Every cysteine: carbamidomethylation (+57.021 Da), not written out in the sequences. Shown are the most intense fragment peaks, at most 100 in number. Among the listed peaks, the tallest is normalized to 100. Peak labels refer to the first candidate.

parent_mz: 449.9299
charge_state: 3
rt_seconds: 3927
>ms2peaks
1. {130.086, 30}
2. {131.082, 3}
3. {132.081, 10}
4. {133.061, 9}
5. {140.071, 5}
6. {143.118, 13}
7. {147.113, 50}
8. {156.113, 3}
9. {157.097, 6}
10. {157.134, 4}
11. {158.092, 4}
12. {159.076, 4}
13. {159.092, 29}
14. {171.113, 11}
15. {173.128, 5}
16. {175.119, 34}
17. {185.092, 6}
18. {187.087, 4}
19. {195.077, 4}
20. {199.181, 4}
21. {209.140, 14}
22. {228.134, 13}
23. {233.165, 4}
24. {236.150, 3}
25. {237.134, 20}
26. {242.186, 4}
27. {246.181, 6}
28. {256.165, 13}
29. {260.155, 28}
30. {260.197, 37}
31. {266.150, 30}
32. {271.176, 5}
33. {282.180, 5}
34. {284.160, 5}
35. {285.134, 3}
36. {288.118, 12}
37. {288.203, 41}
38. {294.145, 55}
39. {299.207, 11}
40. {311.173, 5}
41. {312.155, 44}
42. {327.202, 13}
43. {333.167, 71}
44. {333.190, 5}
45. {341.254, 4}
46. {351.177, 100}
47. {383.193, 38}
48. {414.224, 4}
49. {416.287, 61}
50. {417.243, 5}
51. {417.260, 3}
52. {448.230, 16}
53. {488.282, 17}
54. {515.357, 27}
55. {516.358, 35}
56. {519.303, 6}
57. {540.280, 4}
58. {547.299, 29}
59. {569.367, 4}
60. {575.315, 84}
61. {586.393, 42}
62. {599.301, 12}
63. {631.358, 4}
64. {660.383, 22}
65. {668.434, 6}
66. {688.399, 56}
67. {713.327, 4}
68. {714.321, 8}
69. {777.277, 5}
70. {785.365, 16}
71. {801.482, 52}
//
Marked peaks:
* 351.18 = b3+
* 575.32 = y5+
* 333.17 = b3-H2O+
* 688.40 = y6+
* 801.48 = y7+
* 288.20 = y2+
* 175.12 = y1+
* 547.30 = b5+
* 660.38 = b6+
* 237.13 = b2+
* 488.28 = y4+
* 448.23 = b4+
* 209.14 = a2+
* 288.12 = SAE internal
* 519.30 = a5+
* 271.18 = y2-NH3+
* 311.17 = VNP internal
* 417.24 = y3+
* 158.09 = y1-NH3+
* 159.08 = SA internal
* 131.08 = SA-CO internal
Best candidate: HVNPVLLSAEIR
Reliability: 0.99
Mods: none
Matched intensity: 45%
Backbone bonds with an ion: 10 of 11
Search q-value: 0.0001
Source protein: 97 kDa heat shock protein (KK1_000392, A0A151SHH7)

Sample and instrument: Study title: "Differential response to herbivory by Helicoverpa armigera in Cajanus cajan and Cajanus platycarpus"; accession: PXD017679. Taxon: Cajanus cajan. Experimental condition: material: leaf. Peptides were produced with trypsin as the protease. The instrument used was Q Exactive HF.